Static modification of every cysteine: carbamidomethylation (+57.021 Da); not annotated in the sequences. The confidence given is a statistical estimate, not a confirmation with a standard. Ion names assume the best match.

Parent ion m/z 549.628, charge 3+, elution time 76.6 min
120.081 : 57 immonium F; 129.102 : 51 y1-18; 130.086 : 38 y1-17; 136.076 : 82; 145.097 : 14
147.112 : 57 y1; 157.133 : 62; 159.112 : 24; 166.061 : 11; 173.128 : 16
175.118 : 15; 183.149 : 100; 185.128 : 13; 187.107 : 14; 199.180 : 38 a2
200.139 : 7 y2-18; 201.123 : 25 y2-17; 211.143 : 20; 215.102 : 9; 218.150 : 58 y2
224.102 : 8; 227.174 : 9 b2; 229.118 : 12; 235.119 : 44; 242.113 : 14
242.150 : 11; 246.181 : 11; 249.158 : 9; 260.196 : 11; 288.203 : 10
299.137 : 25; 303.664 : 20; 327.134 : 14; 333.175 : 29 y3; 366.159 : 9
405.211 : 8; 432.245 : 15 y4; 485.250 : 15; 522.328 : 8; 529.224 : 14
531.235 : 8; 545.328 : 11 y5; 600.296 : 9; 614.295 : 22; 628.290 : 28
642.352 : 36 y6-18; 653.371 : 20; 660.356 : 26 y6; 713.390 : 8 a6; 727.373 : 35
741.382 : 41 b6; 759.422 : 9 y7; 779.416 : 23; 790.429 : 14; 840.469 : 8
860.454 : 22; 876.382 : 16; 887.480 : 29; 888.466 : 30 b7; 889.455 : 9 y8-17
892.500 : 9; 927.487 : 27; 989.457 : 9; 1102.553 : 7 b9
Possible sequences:
* LIDRENFVDIVDAK [0.99]
Modified residues: none | Elemental formula: C73H119N19O24 | Theoretical neutral mass: 1645.8675 Da | Cleavages seen: 9 of 13 | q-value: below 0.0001 | Protein's organism: Homo sapiens | Measured neutral mass: 1645.862 Da | Residues whose order the peaks leave open: D3-N6

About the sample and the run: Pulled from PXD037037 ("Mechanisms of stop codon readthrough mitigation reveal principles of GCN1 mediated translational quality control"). The study covers Caenorhabditis elegans and Homo sapiens. Proteins were subjected to digestion with trypsin. Acquisition details: instrument Q Exactive HF, fragmentation HCD.